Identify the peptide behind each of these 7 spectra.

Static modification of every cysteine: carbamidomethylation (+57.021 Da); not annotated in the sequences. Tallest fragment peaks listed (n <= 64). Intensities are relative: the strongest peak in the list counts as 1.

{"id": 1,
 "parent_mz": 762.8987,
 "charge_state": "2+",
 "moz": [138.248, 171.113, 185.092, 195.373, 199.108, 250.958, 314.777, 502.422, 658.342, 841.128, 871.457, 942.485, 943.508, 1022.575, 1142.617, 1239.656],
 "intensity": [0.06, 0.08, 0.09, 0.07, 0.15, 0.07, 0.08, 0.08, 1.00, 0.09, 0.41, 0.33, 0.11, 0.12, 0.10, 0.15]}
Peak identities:
171.113  a2
185.092  int(PS)
199.108  b2
658.342  y6
871.457  y9
942.485  y10
1142.617  y12
1239.656  y13
Candidate: TPSPSLAGGVPGELDK (high)
Modifications: none; Calculated mass: 1523.7831 Da; Explained intensity: 77%; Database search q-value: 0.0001; Observed mass: 1523.783 Da

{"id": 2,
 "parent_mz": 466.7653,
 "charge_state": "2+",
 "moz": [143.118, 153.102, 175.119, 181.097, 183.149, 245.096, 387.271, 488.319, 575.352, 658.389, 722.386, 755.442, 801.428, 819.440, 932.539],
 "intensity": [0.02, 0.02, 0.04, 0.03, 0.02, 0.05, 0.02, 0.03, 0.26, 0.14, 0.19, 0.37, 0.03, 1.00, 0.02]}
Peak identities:
175.119  y1
183.149  a2
245.096  int(PM(+15.99))
387.271  y3
488.319  y4
575.352  y5
658.389  y6-CH4SO
722.386  y6
755.442  y7-CH4SO
801.428  y7-H2O
819.440  y7
Candidate: IPM(+15.99)STVLR (very high)
Modifications: oxidation on M3; Calculated mass: 931.5161 Da; Explained intensity: 96%; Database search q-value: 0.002; Observed mass: 931.516 Da

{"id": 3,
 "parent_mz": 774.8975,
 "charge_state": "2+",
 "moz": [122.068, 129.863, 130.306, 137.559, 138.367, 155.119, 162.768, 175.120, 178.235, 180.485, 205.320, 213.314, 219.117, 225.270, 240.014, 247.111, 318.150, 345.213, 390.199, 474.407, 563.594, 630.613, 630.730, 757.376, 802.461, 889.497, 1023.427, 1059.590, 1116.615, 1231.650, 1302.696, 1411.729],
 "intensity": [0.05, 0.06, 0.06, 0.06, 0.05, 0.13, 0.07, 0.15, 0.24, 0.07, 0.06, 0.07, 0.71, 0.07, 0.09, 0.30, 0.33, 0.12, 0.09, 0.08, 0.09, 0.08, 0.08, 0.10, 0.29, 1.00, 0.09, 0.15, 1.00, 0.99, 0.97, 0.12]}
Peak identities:
175.120  y1
219.117  a2
247.111  b2
318.150  b3
802.461  y7
889.497  y8
1059.590  y10
1116.615  y11
1231.650  y12
1302.696  y13
Candidate: M(+15.99)VADGGISGLQMVVR (very high)
Modifications: oxidation on M1; Calculated mass: 1547.7800 Da; Explained intensity: 75%; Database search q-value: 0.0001; Observed mass: 1547.780 Da

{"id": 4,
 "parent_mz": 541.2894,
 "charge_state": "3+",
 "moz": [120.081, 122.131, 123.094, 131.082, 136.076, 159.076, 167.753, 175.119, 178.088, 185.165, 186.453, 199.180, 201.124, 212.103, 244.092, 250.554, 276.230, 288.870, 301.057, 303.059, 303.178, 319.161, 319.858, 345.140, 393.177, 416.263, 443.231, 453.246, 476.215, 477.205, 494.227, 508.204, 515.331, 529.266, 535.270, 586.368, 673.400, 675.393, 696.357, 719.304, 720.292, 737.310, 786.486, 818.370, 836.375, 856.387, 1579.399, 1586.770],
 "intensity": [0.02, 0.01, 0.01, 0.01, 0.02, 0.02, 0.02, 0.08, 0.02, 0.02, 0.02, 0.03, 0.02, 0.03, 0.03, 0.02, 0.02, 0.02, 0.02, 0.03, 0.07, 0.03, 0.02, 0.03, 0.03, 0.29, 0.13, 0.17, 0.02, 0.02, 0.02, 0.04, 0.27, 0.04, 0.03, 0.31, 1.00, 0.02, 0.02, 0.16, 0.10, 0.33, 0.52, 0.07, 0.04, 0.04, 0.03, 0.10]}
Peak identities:
131.082  int(SA-CO)
136.076  imm. Y
159.076  int(SA)
175.119  y1
201.124  int(LS)
212.103  b2-H2O
244.092  int(QD)
303.178  y2
345.140  int(TQD)
393.177  b3
416.263  y3
476.215  b4-H2O
494.227  b4
508.204  int(YTQD)
515.331  y4
586.368  y5
673.400  y6
719.304  b6-H2O
720.292  b6-NH3
737.310  b6
786.486  y7
818.370  b7-H2O
836.375  b7
Candidate: QTYTQDVLSAVLQR (very high)
Modifications: none; Calculated mass: 1620.8471 Da; Explained intensity: 79%; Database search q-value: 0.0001; Observed mass: 1620.846 Da

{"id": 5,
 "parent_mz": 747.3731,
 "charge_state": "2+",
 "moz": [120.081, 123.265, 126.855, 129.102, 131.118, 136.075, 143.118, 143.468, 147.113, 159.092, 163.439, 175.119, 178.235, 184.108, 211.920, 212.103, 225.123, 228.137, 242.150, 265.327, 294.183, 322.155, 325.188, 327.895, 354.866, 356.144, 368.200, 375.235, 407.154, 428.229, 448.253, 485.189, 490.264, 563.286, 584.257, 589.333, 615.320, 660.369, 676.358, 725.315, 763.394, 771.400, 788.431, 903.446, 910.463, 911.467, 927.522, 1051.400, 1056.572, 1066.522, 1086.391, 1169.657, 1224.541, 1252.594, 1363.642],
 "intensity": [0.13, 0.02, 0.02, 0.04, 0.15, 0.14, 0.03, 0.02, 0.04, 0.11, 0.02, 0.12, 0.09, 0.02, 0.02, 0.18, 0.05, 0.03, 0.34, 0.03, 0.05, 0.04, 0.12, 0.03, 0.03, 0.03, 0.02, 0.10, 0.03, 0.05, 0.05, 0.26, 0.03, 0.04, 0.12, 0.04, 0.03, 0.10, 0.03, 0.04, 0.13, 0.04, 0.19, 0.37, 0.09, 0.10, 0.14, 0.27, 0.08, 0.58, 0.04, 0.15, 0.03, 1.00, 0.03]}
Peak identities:
136.075  imm. Y
159.092  imm. W
175.119  y1
225.123  b2-NH3
242.150  b2
375.235  y3
407.154  int(YDQ)
428.229  b3
490.264  y4
589.333  y5
660.369  y6
771.400  y7-NH3
788.431  y7
903.446  y8
1066.522  y9
1252.594  y10
1363.642  y11-NH3
Candidate: LQWYDQAVDSLR (very high)
Modifications: none; Calculated mass: 1492.7310 Da; Explained intensity: 55%; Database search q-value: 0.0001; Observed mass: 1492.732 Da

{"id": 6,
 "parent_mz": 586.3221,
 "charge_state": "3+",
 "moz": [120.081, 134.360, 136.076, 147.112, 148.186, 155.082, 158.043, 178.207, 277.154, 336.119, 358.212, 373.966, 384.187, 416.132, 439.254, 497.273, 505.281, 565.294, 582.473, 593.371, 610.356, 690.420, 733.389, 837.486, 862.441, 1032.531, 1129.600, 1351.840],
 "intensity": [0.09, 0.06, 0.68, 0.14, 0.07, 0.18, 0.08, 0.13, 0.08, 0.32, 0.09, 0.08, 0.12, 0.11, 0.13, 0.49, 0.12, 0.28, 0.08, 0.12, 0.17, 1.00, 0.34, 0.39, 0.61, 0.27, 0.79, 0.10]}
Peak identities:
147.112  y1
155.082  int(PG)
497.273  b5-H2O
505.281  y4
565.294  y10 2+
610.356  b6-H2O
733.389  y6
862.441  y7
1032.531  y9
1129.600  y10
Candidate: LSVNTIPGIEEVNMIK (high)
Modifications: none; Calculated mass: 1755.9441 Da; Explained intensity: 48%; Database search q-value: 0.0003; Observed mass: 1755.944 Da

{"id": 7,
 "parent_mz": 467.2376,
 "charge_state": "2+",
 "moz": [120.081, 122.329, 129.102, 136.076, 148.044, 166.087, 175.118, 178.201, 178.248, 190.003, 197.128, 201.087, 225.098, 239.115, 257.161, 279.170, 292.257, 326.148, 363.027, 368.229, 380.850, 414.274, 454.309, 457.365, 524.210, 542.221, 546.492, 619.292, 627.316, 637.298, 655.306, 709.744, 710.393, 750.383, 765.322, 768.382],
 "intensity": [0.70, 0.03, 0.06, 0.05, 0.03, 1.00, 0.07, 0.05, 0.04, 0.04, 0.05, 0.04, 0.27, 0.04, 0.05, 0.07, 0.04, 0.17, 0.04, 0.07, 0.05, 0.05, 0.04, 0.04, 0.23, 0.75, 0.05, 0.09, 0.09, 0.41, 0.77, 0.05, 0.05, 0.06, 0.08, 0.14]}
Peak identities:
120.081  imm. F
166.087  y1
225.098  b2
239.115  int(HT)
279.170  y2
326.148  b3
524.210  b5-H2O
542.221  b5
637.298  b6-H2O
655.306  b6
750.383  b7-H2O
768.382  b7
Candidate: SHTTDLLF (very high)
Modifications: none; Calculated mass: 932.4603 Da; Explained intensity: 79%; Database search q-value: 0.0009; Observed mass: 932.461 Da

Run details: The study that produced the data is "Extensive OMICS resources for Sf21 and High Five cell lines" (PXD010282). Species in the dataset: Spodoptera frugiperda and Trichoplusia ni. Cleaved with trypsin. Processing: isotope clusters collapsed and converted to charge 1; other peaks left as measured.